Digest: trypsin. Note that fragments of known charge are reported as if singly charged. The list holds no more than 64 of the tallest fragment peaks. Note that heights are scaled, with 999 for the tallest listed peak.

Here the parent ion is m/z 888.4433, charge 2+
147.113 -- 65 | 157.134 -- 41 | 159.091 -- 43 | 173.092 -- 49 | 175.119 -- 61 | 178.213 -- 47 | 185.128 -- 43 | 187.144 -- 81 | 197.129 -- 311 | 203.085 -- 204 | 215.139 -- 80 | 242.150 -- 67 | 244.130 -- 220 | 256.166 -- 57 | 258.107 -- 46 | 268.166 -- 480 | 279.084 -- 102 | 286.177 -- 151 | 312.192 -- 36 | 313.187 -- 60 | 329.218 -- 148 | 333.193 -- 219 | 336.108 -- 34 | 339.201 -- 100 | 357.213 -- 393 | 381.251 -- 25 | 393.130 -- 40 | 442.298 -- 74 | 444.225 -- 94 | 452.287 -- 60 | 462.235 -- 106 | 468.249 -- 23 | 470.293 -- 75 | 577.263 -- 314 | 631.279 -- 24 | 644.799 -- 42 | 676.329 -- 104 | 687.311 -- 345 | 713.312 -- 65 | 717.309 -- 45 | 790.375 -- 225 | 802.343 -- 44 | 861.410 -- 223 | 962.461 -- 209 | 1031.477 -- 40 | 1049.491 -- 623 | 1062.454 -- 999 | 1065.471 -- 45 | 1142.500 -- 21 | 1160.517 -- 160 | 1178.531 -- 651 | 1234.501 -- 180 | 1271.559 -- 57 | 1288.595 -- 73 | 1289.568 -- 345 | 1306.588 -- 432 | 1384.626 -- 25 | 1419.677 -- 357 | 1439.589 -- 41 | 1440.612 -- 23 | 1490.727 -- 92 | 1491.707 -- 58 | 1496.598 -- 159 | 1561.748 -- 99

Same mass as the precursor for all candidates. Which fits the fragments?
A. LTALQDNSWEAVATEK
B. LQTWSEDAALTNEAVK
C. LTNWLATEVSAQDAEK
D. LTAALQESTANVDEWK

Option D. Matches (b and y ions) = 5 for A, 2 for B, 3 for C and 18 for D.

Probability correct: 99%
What each peak is:
- y1, 147.113
- internal AL-28, 157.134
- W immonium, 159.091
- internal TA, 173.092
- internal AL, 185.128
- a2, 187.144
- b2-18, 197.129
- b2, 215.139
- internal LQ, 242.150
- internal TAA, 244.130
- internal AAL, 256.166
- internal QE, 258.107
- b3-18, 268.166
- b3, 286.177
- internal ALQ, 313.187
- a4, 329.218
- y2, 333.193
- b4-18, 339.201
- b4, 357.213
- y3-18, 444.225
- b5-18, 452.287
- y3, 462.235
- b5, 470.293
- y4, 577.263
- y11-18(2+), 644.799
- y5, 676.329
- y6, 790.375
- y7, 861.410
- y8, 962.461
- y9-18, 1031.477
- y9, 1049.491
- y10-18, 1160.517
- y10, 1178.531
- y11-18, 1288.595
- y11-17, 1289.568
- y11, 1306.588
- y12, 1419.677
- y13, 1490.727
- y14, 1561.748